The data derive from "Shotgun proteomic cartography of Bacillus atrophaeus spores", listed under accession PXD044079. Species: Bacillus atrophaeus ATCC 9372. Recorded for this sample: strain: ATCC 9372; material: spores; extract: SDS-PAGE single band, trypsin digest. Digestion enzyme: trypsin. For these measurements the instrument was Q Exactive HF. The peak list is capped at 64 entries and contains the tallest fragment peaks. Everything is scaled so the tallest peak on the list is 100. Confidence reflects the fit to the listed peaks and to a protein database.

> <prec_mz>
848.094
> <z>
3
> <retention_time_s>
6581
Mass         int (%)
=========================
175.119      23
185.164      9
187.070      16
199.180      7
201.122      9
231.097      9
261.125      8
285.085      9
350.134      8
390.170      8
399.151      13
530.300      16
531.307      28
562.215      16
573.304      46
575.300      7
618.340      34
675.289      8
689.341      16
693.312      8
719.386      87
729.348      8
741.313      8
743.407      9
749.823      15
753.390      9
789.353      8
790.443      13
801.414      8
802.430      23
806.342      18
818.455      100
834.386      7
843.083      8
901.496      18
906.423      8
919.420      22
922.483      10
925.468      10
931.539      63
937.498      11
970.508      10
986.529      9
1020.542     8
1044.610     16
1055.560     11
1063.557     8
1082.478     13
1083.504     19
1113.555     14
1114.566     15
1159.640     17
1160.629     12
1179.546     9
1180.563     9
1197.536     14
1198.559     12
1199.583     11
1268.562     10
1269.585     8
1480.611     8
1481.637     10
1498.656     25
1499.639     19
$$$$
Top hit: ETGEYLKDFNWDIIVTSPMKR (confident)
Modified residues: none
Elemental formula: C115H176N28O35S
Calculated monoisotopic mass: 2541.2574 Da
Share of listed intensity explained: 58%
Bond coverage: 13 of 20
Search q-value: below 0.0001
Protein match: Phosphatase (BATR1942_02790, A0ABN3Z8K2)
Residues: 38-58
Taxon: Bacillus atrophaeus
Neutral mass: 2541.260 Da
Residues the ladder does not order: E1-T2, G3-E4, Y5-L6, K7-F9, P18-K20
Annotated peaks: 175.119 (y1); 187.070 (int GE); 201.122 (int VT); 231.097 (b2); 350.134 (int GEY); 399.151 (b4-18); 531.307 (y4); 562.215 (b5-18); 618.340 (y5); 675.289 (b6-18); 693.312 (b6); 719.386 (y6); 741.313 (b12-17^2); 749.823 (b12^2); 801.414 (y7-17); 818.455 (y7); 919.420 (b8-17); 925.468 (y15^2); 931.539 (y8); 1044.610 (y9); 1063.557 (y17^2); 1083.504 (b9); 1159.640 (y10); 1179.546 (b10-18); 1197.536 (b10); 1480.611 (b12-18); 1481.637 (b12-17); 1498.656 (b12)